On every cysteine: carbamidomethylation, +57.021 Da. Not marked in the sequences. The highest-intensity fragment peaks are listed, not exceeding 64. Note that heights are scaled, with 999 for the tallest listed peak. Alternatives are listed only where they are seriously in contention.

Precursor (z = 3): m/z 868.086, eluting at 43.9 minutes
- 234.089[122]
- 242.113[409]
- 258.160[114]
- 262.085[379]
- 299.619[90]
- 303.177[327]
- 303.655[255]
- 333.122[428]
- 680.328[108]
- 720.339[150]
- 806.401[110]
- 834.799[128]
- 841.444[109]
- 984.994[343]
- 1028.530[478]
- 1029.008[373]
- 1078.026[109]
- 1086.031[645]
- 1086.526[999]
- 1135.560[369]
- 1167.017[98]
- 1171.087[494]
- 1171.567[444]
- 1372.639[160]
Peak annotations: y21^2 M+1 = 1086.526; y21^2 = 1086.031; y23^2 = 1171.087; b3 = 333.122; b2 = 262.085; y22^2 = 1135.560; y19^2 = 984.994; y3 = 303.177; a2 = 234.089; y6 = 680.328
Call: TCAVDSGTTVQ[Deamidated]AFRGGVVDYVDAGR - 70%
Measured neutral mass: 2601.236 Da

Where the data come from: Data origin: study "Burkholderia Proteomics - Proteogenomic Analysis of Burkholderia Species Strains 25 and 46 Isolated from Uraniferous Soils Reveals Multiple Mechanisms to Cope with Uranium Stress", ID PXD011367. Source species: Burkholderia sp. H5.7(2011). Digestion: trypsin. Run on Q Exactive.